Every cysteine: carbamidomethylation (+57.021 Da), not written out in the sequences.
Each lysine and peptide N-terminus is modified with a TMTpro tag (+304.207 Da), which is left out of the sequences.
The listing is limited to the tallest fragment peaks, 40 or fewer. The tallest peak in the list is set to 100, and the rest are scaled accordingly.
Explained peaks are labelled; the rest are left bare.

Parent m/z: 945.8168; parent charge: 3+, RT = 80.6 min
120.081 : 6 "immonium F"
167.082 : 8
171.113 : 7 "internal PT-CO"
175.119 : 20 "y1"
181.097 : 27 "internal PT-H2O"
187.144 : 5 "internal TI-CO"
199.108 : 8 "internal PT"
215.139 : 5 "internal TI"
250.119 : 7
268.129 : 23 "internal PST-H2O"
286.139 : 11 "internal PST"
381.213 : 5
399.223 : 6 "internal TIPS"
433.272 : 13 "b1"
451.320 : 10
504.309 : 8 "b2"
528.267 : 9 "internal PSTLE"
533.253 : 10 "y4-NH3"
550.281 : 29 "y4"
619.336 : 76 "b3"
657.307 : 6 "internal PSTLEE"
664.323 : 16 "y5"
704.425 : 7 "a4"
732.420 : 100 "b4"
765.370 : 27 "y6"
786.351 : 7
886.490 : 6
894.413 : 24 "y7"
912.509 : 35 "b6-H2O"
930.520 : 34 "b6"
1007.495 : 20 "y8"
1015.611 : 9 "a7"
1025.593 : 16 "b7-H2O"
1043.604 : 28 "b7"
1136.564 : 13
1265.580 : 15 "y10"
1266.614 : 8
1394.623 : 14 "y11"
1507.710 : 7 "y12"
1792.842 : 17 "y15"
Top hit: QADLPTIPSTLEEELETNPFMR [firm]
Modifications: only the fixed ones
Chemical formula: C118[13C]7H200N28[15N]2O42S
Monoisotopic mass: 2834.4333 Da
Error: -1.7 ppm
Bond coverage: 15 of 21
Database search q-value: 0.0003
Neutral mass: 2834.429 Da
Order not shown by the fragments: P5-T6, P8-T10, P19-M21

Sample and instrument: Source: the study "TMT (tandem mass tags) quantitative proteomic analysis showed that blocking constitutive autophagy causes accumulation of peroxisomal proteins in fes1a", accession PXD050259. Species of origin: Arabidopsis thaliana. Sample conditions: material: seedlings; medium: MS solid medium. The proteins underwent trypsin digestion. The instrument was Q Exactive HF, and the fragmentation method was HCD.